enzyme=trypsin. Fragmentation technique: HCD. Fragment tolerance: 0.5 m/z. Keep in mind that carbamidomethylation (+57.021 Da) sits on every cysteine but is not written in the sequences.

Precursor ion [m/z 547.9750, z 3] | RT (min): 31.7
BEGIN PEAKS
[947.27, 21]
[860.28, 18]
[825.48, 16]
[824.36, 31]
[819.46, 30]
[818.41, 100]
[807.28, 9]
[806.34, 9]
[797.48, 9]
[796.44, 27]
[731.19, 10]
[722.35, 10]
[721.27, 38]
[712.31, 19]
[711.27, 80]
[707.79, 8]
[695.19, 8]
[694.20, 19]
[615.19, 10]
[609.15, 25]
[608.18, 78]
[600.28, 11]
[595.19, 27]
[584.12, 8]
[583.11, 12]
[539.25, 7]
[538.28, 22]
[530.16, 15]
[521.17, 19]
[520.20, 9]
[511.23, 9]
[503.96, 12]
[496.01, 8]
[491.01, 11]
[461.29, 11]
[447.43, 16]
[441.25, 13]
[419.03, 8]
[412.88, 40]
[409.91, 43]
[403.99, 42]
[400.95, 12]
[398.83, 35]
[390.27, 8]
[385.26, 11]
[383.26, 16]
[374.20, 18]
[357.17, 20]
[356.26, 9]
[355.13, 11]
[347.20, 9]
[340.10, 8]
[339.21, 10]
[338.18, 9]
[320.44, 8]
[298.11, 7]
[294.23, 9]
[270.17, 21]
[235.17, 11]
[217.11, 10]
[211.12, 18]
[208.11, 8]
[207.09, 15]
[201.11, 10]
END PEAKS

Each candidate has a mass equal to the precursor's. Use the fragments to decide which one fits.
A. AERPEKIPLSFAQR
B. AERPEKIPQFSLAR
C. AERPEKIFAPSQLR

Best fit: A

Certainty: 99%
Peaks accounted for:
ion	m/z
y7	818.41
b6	711.27
y5	608.18
y7(2+)	409.91
b7(2+)	412.88
y6	721.27
b7	824.36
y7 isotope	819.46
y5 isotope	609.15
b6 isotope	712.31
y4	521.17
y3	374.20
b7 isotope	825.48
y9(2+)	530.16
b5	583.11
b8(2+)	461.29
y6 isotope	722.35
b2	201.11
b7-18	806.34